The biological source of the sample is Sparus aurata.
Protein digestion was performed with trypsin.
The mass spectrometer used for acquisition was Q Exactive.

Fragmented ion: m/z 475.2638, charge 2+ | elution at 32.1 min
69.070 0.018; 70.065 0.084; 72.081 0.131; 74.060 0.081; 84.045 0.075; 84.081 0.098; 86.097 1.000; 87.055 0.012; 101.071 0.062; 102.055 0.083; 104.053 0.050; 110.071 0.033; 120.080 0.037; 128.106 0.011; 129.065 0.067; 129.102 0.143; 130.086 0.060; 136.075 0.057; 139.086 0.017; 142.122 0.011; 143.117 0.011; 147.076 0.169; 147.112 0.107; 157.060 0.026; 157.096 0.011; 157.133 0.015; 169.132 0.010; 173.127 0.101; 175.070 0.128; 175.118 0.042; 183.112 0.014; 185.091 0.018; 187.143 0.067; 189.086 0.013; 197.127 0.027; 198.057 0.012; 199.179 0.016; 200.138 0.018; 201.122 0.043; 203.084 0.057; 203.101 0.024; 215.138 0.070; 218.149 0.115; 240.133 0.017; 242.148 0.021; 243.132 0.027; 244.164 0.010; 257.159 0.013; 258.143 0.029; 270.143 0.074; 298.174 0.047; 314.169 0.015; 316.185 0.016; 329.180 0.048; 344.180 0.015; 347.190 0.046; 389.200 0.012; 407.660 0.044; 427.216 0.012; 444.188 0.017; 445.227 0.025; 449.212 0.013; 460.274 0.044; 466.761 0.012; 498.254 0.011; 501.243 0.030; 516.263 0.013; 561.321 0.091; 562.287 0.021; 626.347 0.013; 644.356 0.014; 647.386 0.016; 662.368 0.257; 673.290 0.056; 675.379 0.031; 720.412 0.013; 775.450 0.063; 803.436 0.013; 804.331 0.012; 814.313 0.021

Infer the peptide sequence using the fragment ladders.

From precursor m/z 475.2638 and charge 2+, the neutral mass comes to 948.513 Da.

For the y series, read from the C-terminus and start from water plus a proton (19.018):
y1 147.112: +128.094 = K
y2 218.149: +71.037 = A
y3 347.190: +129.041 = E
y4 460.274: +113.084 = L/I
y5 561.321: +101.047 = T
y6 662.368: +101.047 = T
y7 775.450: +113.082 = L/I
Gap from the last y ion to MH+: 174.07 = a gap consistent with S + S

From a start of one proton (1.007), the b ions read from the N-terminal end:
b2 175.070: +174.063 = a gap consistent with S + S
b4 389.200: +214.130 = a mass that would fit L/I + T

Together the steps give <gap 174.063>LTTLEAK, with each open stretch written as its mass. L = Leu or Ile.

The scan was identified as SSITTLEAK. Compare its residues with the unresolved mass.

174.063 = SS (calculated 174.064)
Whole peptide: calculated 948.513 Da, measured 948.513.

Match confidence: 99%
Marked peaks: [(74.060, "imm T"), (84.045, "imm E-H2O"), (84.081, "imm K-NH3"), (86.097, "imm L/I"), (102.055, "imm E"), (129.102, "y1-H2O"), (130.086, "y1-NH3"), (147.076, "a2"), (147.112, "y1"), (157.060, "b2-H2O"), (175.070, "b2"), (185.091, "internal TT-H2O"), (187.143, "internal IT-CO"), (197.127, "internal IT-H2O"), (200.138, "y2-H2O"), (201.122, "y2-NH3"), (203.101, "internal TT"), (215.138, "internal IT"), (218.149, "y2"), (243.132, "internal LE"), (270.143, "b3-H2O"), (298.174, "internal ITT-H2O"), (314.169, "internal LEA"), (316.185, "internal ITT"), (329.180, "y3-H2O"), (344.180, "internal TLE"), (347.190, "y3"), (389.200, "b4"), (445.227, "internal TTLE"), (460.274, "y4"), (561.321, "y5"), (644.356, "y6-H2O"), (662.368, "y6"), (775.450, "y7")]